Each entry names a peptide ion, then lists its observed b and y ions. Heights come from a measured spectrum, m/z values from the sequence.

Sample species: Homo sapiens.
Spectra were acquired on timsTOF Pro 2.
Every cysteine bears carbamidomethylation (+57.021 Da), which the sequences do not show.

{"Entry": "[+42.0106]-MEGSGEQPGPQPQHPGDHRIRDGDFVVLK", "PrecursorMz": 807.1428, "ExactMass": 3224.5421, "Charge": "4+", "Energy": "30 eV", "mz_values": [360.122, 447.154, 605.402, 633.218, 727.915, 1089.493], "intensity_values": [74, 85, 100, 48, 87, 54], "label": ["b3+", "b4+", "y5+", "b6+", "y12++", "b20++"]}

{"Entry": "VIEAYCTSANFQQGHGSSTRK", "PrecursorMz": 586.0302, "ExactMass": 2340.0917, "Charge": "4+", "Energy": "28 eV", "mz_values": [213.160, 342.202, 386.707, 413.239, 415.217, 479.247, 491.294, 543.276, 576.303, 578.326, 616.810, 635.347, 673.832, 709.350, 736.333, 752.866, 772.406, 803.390, 829.427, 837.381, 883.405, 957.486, 964.937, 995.450, 1000.456, 1085.545, 1098.000], "intensity_values": [8, 27, 42, 44, 39, 16, 7, 28, 21, 13, 62, 28, 100, 63, 38, 58, 22, 69, 30, 21, 27, 29, 24, 26, 24, 19, 2], "label": ["b2+", "b3+", "y7++", "b4+", "y8++", "y9++", "y4+", "y10++", "b5+", "y5+", "y11++", "y6+", "y12++", "y13++", "b6+", "y14++", "y7+", "y15++", "y8+", "b7+", "y16++", "y9+", "y17++", "b9+", "y18++", "y10+", "b20++"]}

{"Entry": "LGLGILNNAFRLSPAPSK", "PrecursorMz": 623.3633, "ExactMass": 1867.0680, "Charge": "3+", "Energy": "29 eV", "mz_values": [284.197, 331.198, 341.218, 402.235, 499.287, 586.320, 594.330, 651.352, 685.401, 699.404, 707.894, 764.436, 792.946, 849.489, 877.999, 1414.780], "intensity_values": [24, 32, 15, 19, 21, 16, 21, 28, 32, 29, 100, 17, 32, 6, 29, 19], "label": ["b3+", "y3+", "b4+", "y4+", "y5+", "y6+", "y11++", "y12++", "b13++", "y7+", "y13++", "y14++", "y15++", "y16++", "y17++", "y13+"]}

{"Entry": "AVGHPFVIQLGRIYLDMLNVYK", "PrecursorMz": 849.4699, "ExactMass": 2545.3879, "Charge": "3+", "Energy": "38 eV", "mz_values": [310.176, 365.193, 409.245, 441.723, 498.265, 523.287, 579.797, 636.339, 708.383, 714.389, 742.900, 767.412, 821.467, 832.985, 863.471, 882.439, 890.499, 956.019, 995.523, 1012.561, 1043.082, 1062.609, 1069.583, 1091.608, 1119.117, 1119.631, 1158.586, 1188.648, 1200.648, 1271.670], "intensity_values": [53, 45, 56, 100, 15, 37, 5, 62, 21, 97, 64, 49, 48, 66, 63, 36, 56, 58, 25, 49, 45, 45, 54, 72, 42, 63, 11, 71, 33, 15], "label": ["y2+", "b4+", "y3+", "y7++", "y8++", "y4+", "y9++", "y10++", "b7+", "y11++", "y12++", "y6+", "b8+", "b15++", "y14++", "y7+", "b16++", "b17++", "y8+", "b18++", "y17++", "b10+", "b19++", "y18++", "b20++", "b11+", "y9+", "y20++", "b21++", "y10+"]}

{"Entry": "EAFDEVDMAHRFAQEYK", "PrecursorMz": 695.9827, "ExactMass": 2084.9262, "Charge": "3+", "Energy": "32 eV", "mz_values": [310.176, 439.219, 463.182, 539.775, 575.294, 592.225, 638.314, 640.814, 691.293, 698.327, 747.862, 785.383, 812.383, 824.365, 869.896, 888.886, 941.484, 943.431, 978.949, 1078.543, 1301.558], "intensity_values": [34, 25, 20, 57, 28, 43, 44, 43, 16, 71, 58, 40, 48, 29, 34, 52, 17, 100, 52, 31, 7], "label": ["y2+", "y3+", "b4+", "y8++", "y9++", "b5+", "y5+", "y10++", "b6+", "y11++", "y12++", "y6+", "y13++", "b14++", "y14++", "b15++", "y7+", "y15++", "y16++", "y8+", "b11+"]}

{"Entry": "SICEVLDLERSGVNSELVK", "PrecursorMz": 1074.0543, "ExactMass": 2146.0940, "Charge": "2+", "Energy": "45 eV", "mz_values": [359.265, 361.154, 575.340, 589.265, 817.376, 930.460, 932.505, 1059.503, 1458.726, 1558.844], "intensity_values": [41, 100, 45, 67, 48, 52, 50, 8, 34, 22], "label": ["y3+", "b3+", "y5+", "b5+", "b7+", "b8+", "y9+", "b9+", "b13+", "y14+"]}